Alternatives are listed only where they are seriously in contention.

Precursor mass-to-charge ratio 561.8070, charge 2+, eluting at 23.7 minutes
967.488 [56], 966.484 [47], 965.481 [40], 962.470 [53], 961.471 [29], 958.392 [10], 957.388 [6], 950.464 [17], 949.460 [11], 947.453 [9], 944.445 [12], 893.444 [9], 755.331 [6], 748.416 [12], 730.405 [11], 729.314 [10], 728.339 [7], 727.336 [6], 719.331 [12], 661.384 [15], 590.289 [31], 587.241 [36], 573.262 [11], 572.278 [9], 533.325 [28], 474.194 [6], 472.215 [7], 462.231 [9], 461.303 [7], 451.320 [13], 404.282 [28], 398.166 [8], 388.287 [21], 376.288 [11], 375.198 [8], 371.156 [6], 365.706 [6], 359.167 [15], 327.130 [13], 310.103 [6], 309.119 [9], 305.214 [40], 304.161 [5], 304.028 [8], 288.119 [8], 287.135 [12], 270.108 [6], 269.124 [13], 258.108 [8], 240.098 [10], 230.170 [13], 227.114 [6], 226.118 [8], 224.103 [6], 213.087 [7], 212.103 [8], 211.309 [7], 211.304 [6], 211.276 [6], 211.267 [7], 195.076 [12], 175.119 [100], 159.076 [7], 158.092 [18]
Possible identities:
- (tmtpro)-VEQSAER (prob. 99%)
PTMs: a TMTpro tag on the N-terminus; Chemical formula: C40[13C]7H80N12[15N]2O17; Theoretical neutral mass: 1121.6001 Da; Precursor error: -0.6 ppm; Intensity explained: 38%; Bonds covered: 6 of 6; Measured neutral mass: 1121.599 Da
Matched peaks:
967.488 [56] ?, 966.484 [47] ?, 965.481 [40] ?, 962.470 [53] ?, 961.471 [29] ?, 958.392 [10] ?, 957.388 [6] ?, 950.464 [17] ?, 949.460 [11] ?, 947.453 [9] ?, 944.445 [12] ?, 893.444 [9] ?, 755.331 [6] ?, 748.416 [12] b4, 730.405 [11] b4-H2O, 729.314 [10] ?, 728.339 [7] ?, 727.336 [6] ?, 719.331 [12] y6, 661.384 [15] b3, 590.289 [31] y5, 587.241 [36] ?, 573.262 [11] y5-NH3, 572.278 [9] y5-H2O, 533.325 [28] b2, 474.194 [6] ?, 472.215 [7] ?, 462.231 [9] y4, 461.303 [7] ?, 451.320 [13] ?, 404.282 [28] b1, 398.166 [8] ?, 388.287 [21] ?, 376.288 [11] a1, 375.198 [8] y3, 371.156 [6] ?, 365.706 [6] ?, 359.167 [15] ?, 327.130 [13] ?, 310.103 [6] ?, 309.119 [9] ?, 305.214 [40] cleaved tag, 304.161 [5] y2, 304.028 [8] ?, 288.119 [8] internal SAE, 287.135 [12] y2-NH3, 270.108 [6] internal SAE-H2O, 269.124 [13] ?, 258.108 [8] ?, 240.098 [10] ?, 230.170 [13] ?, 227.114 [6] ?, 226.118 [8] ?, 224.103 [6] ?, 213.087 [7] ?, 212.103 [8] ?, 211.309 [7] ?, 211.304 [6] ?, 211.276 [6] ?, 211.267 [7] ?, 195.076 [12] ?, 175.119 [100] y1, 159.076 [7] ?, 158.092 [18] y1-NH3

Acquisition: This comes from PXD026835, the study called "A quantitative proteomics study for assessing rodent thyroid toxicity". The sample comes from Rattus norvegicus. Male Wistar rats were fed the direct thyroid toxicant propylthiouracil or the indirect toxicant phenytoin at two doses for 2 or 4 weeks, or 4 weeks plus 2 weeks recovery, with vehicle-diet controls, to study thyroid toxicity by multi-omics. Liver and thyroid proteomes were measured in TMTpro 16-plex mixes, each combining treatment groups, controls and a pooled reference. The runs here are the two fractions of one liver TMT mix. Conditions of this sample: strain: Wistar (RjHan:WI), male; material: liver; fraction: 2. The digest was prepared with trypsin. For these measurements the instrument was Q Exactive HF and fragmentation was done by HCD.